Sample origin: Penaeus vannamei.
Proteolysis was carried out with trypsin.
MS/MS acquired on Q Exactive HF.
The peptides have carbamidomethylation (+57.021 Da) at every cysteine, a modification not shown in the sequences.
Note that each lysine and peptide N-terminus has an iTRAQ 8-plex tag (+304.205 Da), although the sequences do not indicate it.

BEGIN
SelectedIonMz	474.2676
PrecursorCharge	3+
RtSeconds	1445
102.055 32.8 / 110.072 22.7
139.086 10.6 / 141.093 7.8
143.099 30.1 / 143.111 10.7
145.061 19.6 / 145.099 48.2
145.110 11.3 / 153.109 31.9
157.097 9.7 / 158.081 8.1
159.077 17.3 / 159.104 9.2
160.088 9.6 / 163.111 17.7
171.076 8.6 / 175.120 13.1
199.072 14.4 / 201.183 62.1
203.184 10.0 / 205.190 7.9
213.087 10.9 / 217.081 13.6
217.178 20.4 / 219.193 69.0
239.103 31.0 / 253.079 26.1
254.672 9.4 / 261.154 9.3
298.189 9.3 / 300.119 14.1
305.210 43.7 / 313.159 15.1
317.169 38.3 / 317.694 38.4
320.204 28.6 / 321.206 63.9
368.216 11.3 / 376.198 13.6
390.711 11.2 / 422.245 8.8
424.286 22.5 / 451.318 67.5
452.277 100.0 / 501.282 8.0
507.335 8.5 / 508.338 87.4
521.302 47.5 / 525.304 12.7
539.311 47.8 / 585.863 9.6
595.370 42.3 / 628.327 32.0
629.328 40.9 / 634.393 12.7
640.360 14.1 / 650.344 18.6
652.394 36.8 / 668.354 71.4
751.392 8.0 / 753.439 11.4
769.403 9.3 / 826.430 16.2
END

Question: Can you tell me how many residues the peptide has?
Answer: A total of 8 residues.

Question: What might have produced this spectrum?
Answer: {"FSETGSGK": "99%"}

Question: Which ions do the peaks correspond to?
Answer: y1 at 451.32; y2 at 508.34; y2++ at 254.67; y3 at 595.37; y3++ at 298.19; y4 at 652.39; y5 at 753.44; b1 at 452.28; b2 at 539.31; b3 at 668.35; b4 at 769.40; b5 at 826.43; y4-H2O++ at 317.69; y5-H2O++ at 368.22; b2-H2O at 521.30; b3-H2O at 650.34; b4-H2O at 751.39; a1 at 424.29; a3 at 640.36; int(GS) at 145.06; int(TG) at 159.08; int(SE-H2O) at 199.07; int(SE) at 217.08; immonium E at 102.06; tag ion at 305.21

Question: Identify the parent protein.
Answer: Tubulin alpha chain (C7M84_012671, A0A3R7PK45), residues 53 to 60; it is shared, with other genes numbering 5.